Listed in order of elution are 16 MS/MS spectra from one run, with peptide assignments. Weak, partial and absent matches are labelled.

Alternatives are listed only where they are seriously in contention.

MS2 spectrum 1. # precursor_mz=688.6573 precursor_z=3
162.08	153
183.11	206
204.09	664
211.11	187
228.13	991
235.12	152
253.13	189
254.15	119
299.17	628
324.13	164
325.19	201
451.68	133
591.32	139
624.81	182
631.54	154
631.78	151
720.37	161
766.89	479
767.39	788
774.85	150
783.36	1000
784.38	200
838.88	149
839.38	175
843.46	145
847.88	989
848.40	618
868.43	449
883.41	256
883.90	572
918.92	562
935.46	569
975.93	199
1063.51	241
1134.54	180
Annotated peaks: none
Ranked matches: none found
Observed mass: 2062.950 Da

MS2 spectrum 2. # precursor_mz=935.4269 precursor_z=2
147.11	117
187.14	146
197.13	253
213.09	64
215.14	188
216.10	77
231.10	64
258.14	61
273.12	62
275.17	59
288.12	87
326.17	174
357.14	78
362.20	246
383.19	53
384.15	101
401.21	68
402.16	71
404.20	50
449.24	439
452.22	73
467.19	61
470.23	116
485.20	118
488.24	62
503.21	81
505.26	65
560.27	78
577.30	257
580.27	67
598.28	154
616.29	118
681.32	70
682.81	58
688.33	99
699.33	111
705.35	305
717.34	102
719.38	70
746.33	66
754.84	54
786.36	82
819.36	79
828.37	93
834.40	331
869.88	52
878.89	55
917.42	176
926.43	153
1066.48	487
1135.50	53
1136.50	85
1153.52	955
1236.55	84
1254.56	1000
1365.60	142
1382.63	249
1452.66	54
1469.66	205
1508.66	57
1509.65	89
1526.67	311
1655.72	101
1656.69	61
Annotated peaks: none
Ranked matches: no peptide assigned
Observed mass: 1868.839 Da

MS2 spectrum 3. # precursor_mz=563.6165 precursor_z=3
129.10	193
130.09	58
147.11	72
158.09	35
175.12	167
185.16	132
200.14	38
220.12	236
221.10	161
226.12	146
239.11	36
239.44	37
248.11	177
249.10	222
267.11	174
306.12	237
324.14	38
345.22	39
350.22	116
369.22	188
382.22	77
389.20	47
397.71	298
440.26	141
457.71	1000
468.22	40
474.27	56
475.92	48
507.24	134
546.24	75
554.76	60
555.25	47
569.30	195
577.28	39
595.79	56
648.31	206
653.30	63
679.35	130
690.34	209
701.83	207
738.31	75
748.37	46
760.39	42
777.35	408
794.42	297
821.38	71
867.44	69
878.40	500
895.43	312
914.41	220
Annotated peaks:
mz,ion
175.12,y1
369.22,y3
440.26,y4
569.30,y5
794.42,y7
397.71,y7++
382.22,b4
679.35,b7
895.43,b9
158.09,y1-NH3
389.20,y7-NH3++
748.37,b8-H2O
878.40,b9-NH3
226.12,int. GPA
Ranked matches: {"RGPAPAESEPQEAPPR": "90%"}
Precursor error: -0.1 ppm | Intensity explained: 34% | Bonds covered: 7 of 15 | Observed mass: 1687.828 Da

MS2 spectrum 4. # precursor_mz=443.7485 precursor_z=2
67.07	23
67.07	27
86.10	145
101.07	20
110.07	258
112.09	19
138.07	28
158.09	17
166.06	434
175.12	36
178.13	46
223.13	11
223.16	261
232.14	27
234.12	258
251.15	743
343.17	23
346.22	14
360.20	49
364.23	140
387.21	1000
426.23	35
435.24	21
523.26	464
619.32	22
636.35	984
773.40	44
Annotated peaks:
mz,ion
175.12,y1
232.14,y2
360.20,y3
773.40,y6
387.21,y6++
158.09,y1-NH3
343.17,y3-NH3
86.10,immonium L/I
101.07,immonium Q
112.09,immonium R-NH3
Ranked matches: {"INWIQGR": "50%"}
Observed mass: 885.482 Da

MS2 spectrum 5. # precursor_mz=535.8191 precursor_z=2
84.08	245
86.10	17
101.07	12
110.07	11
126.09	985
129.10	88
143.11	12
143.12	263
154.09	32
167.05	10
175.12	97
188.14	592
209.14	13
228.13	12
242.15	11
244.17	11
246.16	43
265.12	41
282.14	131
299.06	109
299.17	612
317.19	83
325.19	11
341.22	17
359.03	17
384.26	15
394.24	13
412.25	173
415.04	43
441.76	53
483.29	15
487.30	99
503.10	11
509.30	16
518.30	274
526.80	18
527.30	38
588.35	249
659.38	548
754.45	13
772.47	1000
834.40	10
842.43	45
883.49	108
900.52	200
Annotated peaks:
mz,ion
175.12,y1
659.38,y5
772.47,y6
228.13,b2
299.17,b3
412.25,b4
754.45,y6-H2O
282.14,b3-NH3
394.24,b4-H2O
101.07,a1
384.26,a4
527.30,precursor-NH3++
84.08,immonium K-NH3
86.10,immonium L/I
Ranked matches: {"QVALKVQER": "35%"}
Observed mass: 1069.624 Da

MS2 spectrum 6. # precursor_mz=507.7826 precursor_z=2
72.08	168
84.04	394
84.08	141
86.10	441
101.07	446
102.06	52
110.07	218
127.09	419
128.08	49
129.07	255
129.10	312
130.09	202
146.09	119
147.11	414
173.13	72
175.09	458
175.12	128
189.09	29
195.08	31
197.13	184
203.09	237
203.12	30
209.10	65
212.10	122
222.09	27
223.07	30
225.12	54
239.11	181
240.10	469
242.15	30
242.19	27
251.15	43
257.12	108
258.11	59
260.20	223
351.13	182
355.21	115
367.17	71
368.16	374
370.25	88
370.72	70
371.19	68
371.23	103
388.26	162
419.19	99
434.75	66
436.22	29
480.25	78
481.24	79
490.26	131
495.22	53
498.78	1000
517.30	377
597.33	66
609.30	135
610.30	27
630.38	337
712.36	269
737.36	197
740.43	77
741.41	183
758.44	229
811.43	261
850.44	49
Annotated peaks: none
Ranked matches: not identified
Observed mass: 1013.551 Da

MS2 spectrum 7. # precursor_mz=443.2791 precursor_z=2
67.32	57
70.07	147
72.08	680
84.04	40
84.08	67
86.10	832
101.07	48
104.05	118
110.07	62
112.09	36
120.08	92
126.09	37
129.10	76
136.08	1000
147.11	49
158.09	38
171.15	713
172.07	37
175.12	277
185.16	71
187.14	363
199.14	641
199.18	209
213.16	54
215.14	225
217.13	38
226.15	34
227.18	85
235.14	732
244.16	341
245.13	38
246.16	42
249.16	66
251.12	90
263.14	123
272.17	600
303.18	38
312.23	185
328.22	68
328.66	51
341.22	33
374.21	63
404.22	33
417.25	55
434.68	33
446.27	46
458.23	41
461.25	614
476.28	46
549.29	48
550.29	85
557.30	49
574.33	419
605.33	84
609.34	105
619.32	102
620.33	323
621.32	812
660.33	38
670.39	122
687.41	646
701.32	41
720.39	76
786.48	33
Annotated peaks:
mz,ion
175.12,y1
303.18,y3
374.21,y4
461.25,y5
574.33,y6
687.41,y7
786.48,y8
199.14,b2
312.23,b3
158.09,y1-NH3
557.30,y6-NH3
670.39,y7-NH3
171.15,a2
185.16,int. VL-CO
199.18,int. LI-CO
213.16,int. VL
227.18,int. LI
72.08,immonium V
86.10,immonium L/I
112.09,immonium R-NH3
Ranked matches: {"VVLISAAGR": "95%"}
Precursor error: -0.8 ppm | Intensity explained: 47% | Bonds covered: 7 of 8 | Observed mass: 884.544 Da

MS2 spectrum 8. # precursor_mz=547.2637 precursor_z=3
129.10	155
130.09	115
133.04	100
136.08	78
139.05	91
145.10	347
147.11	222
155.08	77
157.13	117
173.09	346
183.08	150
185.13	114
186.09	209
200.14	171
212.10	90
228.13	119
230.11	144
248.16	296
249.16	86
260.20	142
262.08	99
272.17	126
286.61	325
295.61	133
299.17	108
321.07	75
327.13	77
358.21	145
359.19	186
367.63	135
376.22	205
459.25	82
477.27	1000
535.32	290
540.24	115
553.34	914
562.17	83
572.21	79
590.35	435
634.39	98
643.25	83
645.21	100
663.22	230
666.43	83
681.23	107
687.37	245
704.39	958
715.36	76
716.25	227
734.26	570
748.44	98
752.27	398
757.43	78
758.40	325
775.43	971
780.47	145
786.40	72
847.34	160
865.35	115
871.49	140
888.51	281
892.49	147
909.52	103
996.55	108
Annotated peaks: none
Ranked matches: unknown
Observed mass: 1638.769 Da

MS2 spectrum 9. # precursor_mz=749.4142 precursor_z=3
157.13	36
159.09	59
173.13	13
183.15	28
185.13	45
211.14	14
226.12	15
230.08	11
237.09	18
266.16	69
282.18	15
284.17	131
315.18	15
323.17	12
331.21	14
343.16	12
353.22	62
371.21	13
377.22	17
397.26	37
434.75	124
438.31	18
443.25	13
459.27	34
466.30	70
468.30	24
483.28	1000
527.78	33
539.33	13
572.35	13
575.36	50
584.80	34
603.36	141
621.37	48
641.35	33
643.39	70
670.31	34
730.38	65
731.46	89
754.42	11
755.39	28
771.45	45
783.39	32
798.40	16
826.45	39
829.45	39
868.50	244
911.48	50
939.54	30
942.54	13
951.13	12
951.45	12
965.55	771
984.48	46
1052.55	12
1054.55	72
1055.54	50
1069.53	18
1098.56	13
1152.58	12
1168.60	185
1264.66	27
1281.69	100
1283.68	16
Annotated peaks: none
Ranked matches: unassigned
Observed mass: 2245.221 Da

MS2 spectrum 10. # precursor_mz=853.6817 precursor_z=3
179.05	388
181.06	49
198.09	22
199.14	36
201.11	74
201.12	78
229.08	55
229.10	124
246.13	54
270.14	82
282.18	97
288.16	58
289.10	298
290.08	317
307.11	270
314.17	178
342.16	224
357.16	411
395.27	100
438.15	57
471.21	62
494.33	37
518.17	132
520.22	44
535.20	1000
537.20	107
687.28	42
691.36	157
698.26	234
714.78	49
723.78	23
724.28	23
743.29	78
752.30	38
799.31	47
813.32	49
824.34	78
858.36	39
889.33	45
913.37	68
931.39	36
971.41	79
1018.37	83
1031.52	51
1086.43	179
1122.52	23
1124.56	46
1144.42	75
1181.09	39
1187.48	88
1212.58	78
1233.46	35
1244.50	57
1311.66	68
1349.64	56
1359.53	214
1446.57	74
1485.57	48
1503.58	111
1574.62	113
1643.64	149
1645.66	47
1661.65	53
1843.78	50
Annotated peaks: none
Ranked matches: no peptide assigned
Observed mass: 2558.023 Da

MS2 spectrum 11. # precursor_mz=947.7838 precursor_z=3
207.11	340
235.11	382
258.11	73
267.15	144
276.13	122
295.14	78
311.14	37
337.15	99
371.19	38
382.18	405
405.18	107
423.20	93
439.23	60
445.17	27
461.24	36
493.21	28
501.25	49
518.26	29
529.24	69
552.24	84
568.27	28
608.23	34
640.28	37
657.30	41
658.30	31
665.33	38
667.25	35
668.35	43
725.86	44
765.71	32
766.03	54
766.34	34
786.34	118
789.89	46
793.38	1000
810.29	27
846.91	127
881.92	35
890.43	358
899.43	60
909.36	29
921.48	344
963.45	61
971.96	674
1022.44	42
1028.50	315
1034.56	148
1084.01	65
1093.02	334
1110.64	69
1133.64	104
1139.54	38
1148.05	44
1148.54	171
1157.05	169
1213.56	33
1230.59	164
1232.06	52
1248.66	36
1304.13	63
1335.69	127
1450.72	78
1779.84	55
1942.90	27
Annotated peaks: none
Ranked matches: no reliable match
Observed mass: 2840.330 Da

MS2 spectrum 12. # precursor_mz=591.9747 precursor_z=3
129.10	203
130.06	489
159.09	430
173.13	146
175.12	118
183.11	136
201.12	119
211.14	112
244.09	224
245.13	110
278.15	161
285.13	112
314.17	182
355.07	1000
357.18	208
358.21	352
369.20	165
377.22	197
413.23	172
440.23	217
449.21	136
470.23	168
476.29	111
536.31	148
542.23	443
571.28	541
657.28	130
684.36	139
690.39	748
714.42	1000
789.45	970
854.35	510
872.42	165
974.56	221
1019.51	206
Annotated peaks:
mz,ion
278.15,y2
377.22,y3
476.29,y4
690.39,y6
789.45,y7
285.13,b2
542.23,b4
129.10,y1-H2O
854.35,b7-H2O
314.17,int. VDV
159.09,immonium W
Ranked matches: {"HFEQWGSIVDVVVMK": "90%"}
Precursor error: +5.8 ppm | Intensity explained: 39% | Bonds covered: 7 of 14 | Observed mass: 1772.902 Da
Probable co-eluting peptide: LDQVLNAFSTIMAGHR [z=3] - y1 175.12, b3 357.18, y3 369.20, y4 440.23, y5 571.28, y6 684.36, y9 1019.51

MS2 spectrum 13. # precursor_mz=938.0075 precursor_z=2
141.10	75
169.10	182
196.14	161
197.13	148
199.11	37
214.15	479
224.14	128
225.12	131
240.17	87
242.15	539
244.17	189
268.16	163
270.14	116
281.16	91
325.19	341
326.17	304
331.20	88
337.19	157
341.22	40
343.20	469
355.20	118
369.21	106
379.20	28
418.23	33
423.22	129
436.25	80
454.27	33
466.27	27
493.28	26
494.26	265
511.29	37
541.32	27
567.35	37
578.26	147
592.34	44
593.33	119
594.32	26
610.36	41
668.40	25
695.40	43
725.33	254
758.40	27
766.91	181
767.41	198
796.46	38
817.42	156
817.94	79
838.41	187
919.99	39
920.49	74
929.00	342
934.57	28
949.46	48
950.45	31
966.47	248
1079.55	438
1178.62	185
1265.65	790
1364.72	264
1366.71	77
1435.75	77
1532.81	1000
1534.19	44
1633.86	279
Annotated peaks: none
Ranked matches: unassigned
Observed mass: 1874.000 Da

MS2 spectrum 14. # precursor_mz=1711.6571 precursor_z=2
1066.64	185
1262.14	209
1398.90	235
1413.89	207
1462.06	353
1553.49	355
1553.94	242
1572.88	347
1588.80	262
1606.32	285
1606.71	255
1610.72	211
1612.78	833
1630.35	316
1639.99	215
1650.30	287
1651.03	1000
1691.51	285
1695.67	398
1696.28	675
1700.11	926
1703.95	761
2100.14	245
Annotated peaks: none
Ranked matches: unassigned
Observed mass: 3421.300 Da

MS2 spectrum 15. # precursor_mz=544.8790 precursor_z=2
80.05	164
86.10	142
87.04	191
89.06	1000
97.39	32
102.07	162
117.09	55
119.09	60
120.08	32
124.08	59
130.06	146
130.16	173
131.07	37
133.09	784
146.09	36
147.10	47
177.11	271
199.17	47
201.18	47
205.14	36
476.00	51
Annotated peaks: none
Ranked matches: unknown
Observed mass: 1087.743 Da

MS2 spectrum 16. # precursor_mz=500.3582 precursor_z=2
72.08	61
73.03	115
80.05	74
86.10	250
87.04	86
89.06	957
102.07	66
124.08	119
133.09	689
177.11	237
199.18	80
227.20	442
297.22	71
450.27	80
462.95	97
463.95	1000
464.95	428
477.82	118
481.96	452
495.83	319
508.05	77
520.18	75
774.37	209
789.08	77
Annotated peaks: none
Ranked matches: no reliable match
Observed mass: 998.702 Da

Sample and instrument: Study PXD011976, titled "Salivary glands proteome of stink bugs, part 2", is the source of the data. Sample origin: Nezara viridula. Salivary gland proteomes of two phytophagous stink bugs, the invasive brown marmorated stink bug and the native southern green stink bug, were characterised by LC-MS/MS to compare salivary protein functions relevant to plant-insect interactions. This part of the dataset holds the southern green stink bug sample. Enzymatic digestion was performed using trypsin. The data come from Q Exactive Plus.